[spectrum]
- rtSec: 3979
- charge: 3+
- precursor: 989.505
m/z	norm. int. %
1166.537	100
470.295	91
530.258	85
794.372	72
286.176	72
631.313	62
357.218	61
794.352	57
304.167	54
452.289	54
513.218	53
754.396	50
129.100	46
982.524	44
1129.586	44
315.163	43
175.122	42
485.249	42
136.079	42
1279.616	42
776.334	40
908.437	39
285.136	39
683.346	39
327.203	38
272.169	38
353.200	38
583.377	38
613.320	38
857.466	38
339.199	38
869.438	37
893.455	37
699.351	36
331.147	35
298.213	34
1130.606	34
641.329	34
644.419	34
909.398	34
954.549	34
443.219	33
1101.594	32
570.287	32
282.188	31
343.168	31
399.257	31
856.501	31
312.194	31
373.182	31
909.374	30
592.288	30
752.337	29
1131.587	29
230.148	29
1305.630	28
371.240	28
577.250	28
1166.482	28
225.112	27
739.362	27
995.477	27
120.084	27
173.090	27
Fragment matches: 120.084 (imm F), 173.090 (b2), 175.122 (y1), 286.176 (b3), 298.213 (internal ALL), 304.167 (y2), 327.203 (internal PTK), 399.257 (b4), 452.289 (b5-H2O), 470.295 (b5), 530.258 (y4), 570.287 (internal PTKGEG), 583.377 (b6), 631.313 (y5), 794.372 (y6), 909.398 (y7), 1166.537 (y10), 1279.616 (y11)
Putative peptide: TALLAIIGFM[Oxidation]PTKGEGAIGSLDYTPEER
Match confidence: probable
Competing matches: none close
Molecular formula: C132H212N32O43S
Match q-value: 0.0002
Protein's organism: Mus musculus

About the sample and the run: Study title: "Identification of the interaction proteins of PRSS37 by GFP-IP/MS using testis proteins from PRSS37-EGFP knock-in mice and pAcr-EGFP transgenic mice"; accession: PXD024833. The origin of the sample is Mus musculus. Conditions of this sample: material: testis; genotype: PRSS37-EGFP knock-in heterozygous; extract: anti-GFP immunoprecipitation. The protease used was trypsin. Acquired on TripleTOF 5600.